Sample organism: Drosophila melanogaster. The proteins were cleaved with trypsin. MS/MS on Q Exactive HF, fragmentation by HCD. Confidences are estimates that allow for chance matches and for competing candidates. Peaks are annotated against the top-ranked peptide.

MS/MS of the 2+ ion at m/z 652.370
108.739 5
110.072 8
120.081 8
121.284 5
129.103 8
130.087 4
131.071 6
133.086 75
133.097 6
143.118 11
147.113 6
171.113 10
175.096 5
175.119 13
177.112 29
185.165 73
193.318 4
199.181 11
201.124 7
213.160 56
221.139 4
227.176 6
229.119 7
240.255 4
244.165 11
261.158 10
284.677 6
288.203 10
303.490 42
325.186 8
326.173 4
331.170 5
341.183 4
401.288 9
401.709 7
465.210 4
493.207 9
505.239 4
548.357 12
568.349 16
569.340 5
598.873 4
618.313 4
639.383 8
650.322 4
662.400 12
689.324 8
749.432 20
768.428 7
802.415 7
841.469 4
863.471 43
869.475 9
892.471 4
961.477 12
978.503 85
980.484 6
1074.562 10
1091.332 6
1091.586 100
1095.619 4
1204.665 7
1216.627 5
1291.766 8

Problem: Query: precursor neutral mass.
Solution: That works out to 1302.725 Da: (m/z − 1.00728) × 2.

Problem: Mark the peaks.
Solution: 175.119 [y1+], 288.203 [y2+], 401.288 [y3+], 548.357 [y4+], 662.400 [y5+], 749.432 [y6+], 863.471 [y7+], 978.503 [y8+], 1091.586 [y9+], 1204.665 [y10+], 213.160 [b2+], 961.477 [y8-NH3+], 1074.562 [y9-NH3+], 185.165 [a2+], 199.181 [internal LL-CO], 201.124 [internal LD-CO], 227.176 [internal LL], 229.119 [internal LD], 120.081 [imm. F]

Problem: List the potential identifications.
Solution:
* VLLDNSNFILR (0.99)